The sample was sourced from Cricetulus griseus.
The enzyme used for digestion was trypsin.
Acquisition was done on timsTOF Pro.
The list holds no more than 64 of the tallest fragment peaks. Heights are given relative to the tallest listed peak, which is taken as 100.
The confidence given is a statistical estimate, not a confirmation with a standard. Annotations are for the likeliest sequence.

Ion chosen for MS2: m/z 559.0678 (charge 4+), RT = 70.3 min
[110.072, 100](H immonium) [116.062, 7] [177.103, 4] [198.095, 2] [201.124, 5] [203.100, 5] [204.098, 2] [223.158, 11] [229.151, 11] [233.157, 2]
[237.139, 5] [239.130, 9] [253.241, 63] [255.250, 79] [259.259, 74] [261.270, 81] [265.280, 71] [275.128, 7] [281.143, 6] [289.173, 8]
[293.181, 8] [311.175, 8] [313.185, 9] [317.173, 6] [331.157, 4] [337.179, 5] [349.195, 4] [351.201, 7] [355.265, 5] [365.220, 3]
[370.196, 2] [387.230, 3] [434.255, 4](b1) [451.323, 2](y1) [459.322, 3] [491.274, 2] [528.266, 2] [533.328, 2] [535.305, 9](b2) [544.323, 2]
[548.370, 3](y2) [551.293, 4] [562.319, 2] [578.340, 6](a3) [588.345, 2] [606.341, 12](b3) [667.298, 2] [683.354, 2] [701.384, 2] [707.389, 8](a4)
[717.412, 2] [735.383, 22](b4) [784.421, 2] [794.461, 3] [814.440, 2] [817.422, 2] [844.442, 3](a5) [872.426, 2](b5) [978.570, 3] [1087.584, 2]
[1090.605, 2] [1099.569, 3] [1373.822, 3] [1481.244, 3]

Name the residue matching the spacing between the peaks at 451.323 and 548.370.
Subtraction gives 97.047, which matches the residue mass of proline (P) (97.053).

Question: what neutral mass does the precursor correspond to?
2232.242 Da [(m/z − 1.00728) × 4].

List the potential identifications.
[+304.2071]-ETAEHLDLAGTSRPK[+304.2071]
Match confidence: 0.99

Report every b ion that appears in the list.
b1, b2, b3, b4 and b5.

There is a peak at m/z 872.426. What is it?
For m/z 872.426, the assignment is b5: the first 5 residues (ETAEH), charge 1+.

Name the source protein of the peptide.
Liprin-beta-1 isoform X1 (Ppfibp1, A0A9J7H8G1), residues 537 to 551 (shared; other genes: 1).

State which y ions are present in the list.
y1 and y2.